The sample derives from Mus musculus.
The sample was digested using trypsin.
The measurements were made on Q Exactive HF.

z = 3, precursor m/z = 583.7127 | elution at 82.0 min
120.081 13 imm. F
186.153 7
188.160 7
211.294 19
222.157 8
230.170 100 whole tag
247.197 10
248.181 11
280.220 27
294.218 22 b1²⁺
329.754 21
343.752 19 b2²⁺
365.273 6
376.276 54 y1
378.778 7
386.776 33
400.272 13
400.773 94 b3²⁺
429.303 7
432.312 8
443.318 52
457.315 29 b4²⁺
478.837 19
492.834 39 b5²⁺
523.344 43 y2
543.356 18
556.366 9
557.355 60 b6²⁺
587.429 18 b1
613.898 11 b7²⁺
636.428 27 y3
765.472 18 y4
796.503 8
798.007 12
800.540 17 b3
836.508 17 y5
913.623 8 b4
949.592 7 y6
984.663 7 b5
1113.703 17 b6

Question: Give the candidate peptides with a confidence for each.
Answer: [TMT6plex]-K[TMT6plex]VNLAELFK[TMT6plex] (99%)